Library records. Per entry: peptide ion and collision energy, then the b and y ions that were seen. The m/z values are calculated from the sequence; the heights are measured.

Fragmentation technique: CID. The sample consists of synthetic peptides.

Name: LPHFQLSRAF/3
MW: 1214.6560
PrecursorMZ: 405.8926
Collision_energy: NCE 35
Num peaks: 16
166.09 2 y1
297.17 3 y5 2+
312.17 7 b5 2+
348.20 6 b3
361.20 2 y6 2+
368.71 4 b6 2+
393.22 3 y3
434.74 4 y7 2+
480.26 26 y4
495.27 3 b4
503.27 8 y8 2+
525.80 5 b9 2+
551.79 100 y9 2+
593.34 17 y5
623.33 9 b5
868.47 3 y7

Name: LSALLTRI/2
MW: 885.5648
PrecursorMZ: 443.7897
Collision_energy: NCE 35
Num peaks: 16
132.10 5 y1
201.12 26 b2
272.16 15 b3
288.20 15 y2
343.73 7 y6 2+
378.24 90 b7 2+
385.24 44 b4
387.25 3 y7 2+
389.25 70 y3
498.33 34 b5
502.33 100 y4
599.38 9 b6
615.42 32 y5
686.46 66 y6
755.48 40 b7
773.49 12 y7

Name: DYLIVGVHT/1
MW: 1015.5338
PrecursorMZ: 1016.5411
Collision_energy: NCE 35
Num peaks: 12
356.19 3 y3
392.18 12 b3
413.21 22 y4
505.27 12 b4
512.28 25 y5
604.33 10 b5
625.37 13 y6
661.36 53 b6
738.45 7 y7
760.42 55 b7
897.48 100 b8
901.51 34 y8

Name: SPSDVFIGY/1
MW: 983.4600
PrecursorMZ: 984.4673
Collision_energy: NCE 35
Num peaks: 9
352.19 1 y3
387.15 9 b4
486.22 20 b5
499.26 4 y4
598.32 8 y5
633.29 41 b6
746.37 100 b7
800.38 1 y7
803.39 44 b8

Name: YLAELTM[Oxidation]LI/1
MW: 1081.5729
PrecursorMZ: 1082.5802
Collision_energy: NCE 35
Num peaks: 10
392.22 1 y3
477.23 2 b4
493.27 7 y4
590.32 5 b5
606.35 4 y5
691.37 9 b6
735.40 6 y6
806.43 8 y7
838.40 40 b7
951.49 100 b8

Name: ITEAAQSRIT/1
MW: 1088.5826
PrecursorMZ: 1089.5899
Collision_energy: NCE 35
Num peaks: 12
415.22 1 b4
476.28 2 y4
486.26 3 b5
604.34 2 y5
614.31 4 b6
675.38 4 y6
701.35 2 b7
746.42 74 y7
857.45 100 b8
875.46 7 y8
970.53 46 b9
976.51 2 y9

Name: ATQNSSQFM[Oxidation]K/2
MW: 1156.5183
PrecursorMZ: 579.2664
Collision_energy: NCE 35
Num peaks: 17
294.15 11 y2
301.15 4 b3
372.17 2 y6 2+
415.19 15 b4
441.22 29 y3
493.22 100 y8 2+
502.23 12 b5
543.75 25 y9 2+
569.28 18 y4
589.26 2 b6
656.31 32 y5
717.32 4 b7
743.34 44 y6
857.38 52 y7
864.38 4 b8
985.44 9 y8
1011.42 11 b9

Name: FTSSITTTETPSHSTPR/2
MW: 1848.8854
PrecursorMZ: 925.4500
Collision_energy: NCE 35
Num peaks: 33
272.17 3 y2
373.22 5 y3
423.19 1 b4
460.25 11 y4
506.25 1 y9 2+
536.27 3 b5
556.77 2 y10 2+
597.31 9 y5
607.29 1 y11 2+
637.32 3 b6
657.82 6 y12 2+
684.34 10 y6
714.36 4 y13 2+
738.37 2 b7
739.34 2 b14 2+
757.88 5 y14 2+
781.40 100 y7
801.39 23 y15 2+
838.39 3 b16 2+
839.41 3 b8
851.92 4 y16 2+
882.44 61 y8
968.46 3 b9
1011.49 39 y9
1069.50 5 b10
1112.53 43 y10
1213.58 38 y11
1253.59 1 b12
1314.63 69 y12
1390.65 8 b13
1427.71 4 y13
1477.68 6 b14
1578.73 5 b15

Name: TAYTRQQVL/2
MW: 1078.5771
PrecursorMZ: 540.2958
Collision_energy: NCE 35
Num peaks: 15
173.09 2 b2
231.17 3 y2
336.16 2 b3
425.21 9 b7 2+
437.20 1 b4
454.25 20 y7 2+
474.75 100 b8 2+
487.29 1 y4
593.30 3 b5
643.39 2 y5
721.36 2 b6
744.44 6 y6
849.42 8 b7
907.50 8 y7
948.49 2 b8

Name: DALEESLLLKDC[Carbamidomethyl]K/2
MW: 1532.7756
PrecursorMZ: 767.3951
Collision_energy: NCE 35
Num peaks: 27
300.16 7 b3
307.14 69 y2
422.17 30 y3
429.20 6 b4
445.26 2 y7 2+
550.27 45 y4
553.30 7 y9 2+
556.81 1 b10 2+
558.24 6 b5
617.82 13 y10 2+
645.27 14 b6
663.35 46 y5
674.36 26 y11 2+
694.34 2 b12 2+
709.88 40 y12 2+
758.36 59 b7
776.43 27 y6
871.44 25 b8
889.52 14 y7
976.55 52 y8
984.52 12 b9
1105.59 37 y9
1112.62 4 b10
1227.65 100 b11
1234.63 19 y10
1347.72 2 y11
1387.68 9 b12

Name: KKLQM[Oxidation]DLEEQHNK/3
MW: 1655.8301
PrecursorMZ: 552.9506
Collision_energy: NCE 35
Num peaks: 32
257.20 3 b2
261.16 13 y2
263.64 1 y4 2+
323.19 1 b5 2+
328.16 3 y5 2+
370.28 3 b3
380.70 12 b6 2+
392.68 3 y6 2+
398.21 9 y3
437.25 10 b7 2+
449.22 52 y7 2+
498.34 4 b4
501.77 14 b8 2+
506.74 4 y8 2+
526.27 65 y4
566.29 4 b9 2+
580.26 4 y9 2+
630.32 6 b10 2+
644.29 4 y10 2+
645.38 3 b5
655.32 25 y5
698.85 36 b11 2+
700.83 42 y11 2+
755.87 35 b12 2+
760.40 20 b6
764.87 100 y12 2+
784.36 26 y6
873.49 3 b7
897.44 10 y7
1002.53 3 b8
1012.47 1 y8
1131.57 3 b9